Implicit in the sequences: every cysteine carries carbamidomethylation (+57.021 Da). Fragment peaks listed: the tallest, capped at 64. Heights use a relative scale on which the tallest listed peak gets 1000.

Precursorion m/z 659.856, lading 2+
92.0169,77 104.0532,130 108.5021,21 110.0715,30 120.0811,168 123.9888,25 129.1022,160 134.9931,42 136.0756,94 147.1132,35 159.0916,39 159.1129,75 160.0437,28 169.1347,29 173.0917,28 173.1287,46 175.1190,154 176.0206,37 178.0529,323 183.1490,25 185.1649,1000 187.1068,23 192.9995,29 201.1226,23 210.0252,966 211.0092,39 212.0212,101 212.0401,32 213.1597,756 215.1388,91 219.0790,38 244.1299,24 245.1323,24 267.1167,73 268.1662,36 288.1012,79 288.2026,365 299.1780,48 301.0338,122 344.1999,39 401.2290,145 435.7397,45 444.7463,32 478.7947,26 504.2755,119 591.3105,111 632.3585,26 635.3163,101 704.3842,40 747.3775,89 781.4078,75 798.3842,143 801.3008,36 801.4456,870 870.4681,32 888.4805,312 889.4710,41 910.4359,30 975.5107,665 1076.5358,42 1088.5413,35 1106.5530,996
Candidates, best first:
1. VIMSSPLSTDLR - 0.99
PTMs: none
Chemical formula: C56H99N15O19S
Theoretical neutral mass: 1317.6962 Da
Taxon: Arabidopsis thaliana
Interpreted peaks: 104.0532 immonium M, 173.1287 int LS-CO, 175.1190 y1, 185.1649 a2, 201.1226 int LS, 213.1597 b2, 219.0790 int MS, 245.1323 int IM, 288.2026 y2, 344.1999 b3, 401.2290 y7++, 435.7397 y8-H2O++, 444.7463 y8++, 504.2755 y4, 591.3105 y5, 801.4456 y7, 870.4681 y8-H2O, 888.4805 y8, 975.5107 y9, 1088.5413 y10-H2O, 1106.5530 y10

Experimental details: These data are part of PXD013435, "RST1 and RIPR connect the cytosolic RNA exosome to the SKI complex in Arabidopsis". Sample organism: Arabidopsis thaliana. Conditions of this sample: strain: Col-0; material: flower buds. The proteins had been digested by trypsin. Note that the instrument was Q Exactive.